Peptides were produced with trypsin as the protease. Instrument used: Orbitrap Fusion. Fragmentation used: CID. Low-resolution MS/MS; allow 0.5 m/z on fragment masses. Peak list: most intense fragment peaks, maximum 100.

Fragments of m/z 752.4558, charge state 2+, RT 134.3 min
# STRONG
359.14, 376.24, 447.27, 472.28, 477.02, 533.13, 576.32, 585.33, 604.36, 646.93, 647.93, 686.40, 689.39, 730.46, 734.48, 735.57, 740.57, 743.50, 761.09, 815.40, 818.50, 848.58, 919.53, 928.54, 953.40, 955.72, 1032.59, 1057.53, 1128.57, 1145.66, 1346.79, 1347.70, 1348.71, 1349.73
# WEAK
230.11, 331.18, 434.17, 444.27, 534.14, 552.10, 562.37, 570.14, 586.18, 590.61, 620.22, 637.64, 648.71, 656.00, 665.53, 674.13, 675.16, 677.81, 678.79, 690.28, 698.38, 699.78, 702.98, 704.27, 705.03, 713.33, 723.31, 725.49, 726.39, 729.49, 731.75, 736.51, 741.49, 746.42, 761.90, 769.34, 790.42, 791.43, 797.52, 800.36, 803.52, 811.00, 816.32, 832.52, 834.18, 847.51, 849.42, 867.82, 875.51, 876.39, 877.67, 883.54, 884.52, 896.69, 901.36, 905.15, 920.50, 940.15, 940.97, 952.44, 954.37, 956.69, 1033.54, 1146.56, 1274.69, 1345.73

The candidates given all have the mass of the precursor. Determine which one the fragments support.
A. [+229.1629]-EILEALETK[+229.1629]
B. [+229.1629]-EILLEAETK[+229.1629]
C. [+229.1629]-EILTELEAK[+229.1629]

C, i.e. [+229.1629]-EILTELEAK[+229.1629]. The counts of b and y ions that match are 10 for A, 11 for B and 16 for C.

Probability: 99%
Fragment annotation: 331.18 [a1], 359.14 [b1], 376.24 [y1], 444.27 [a2], 447.27 [y2], 472.28 [b2], 576.32 [y3], 585.33 [b3], 586.18 [b3 M+1], 686.40 [b4], 689.39 [y4], 690.28 [y4 M+1], 743.50 [prec-H2O++], 797.52 [b5-H2O], 815.40 [b5], 816.32 [b5 M+1], 818.50 [y5], 919.53 [y6], 920.50 [y6 M+1], 928.54 [b6], 1032.59 [y7], 1033.54 [y7 M+1], 1057.53 [b7], 1128.57 [b8], 1145.66 [y8], 1146.56 [y8 M+1]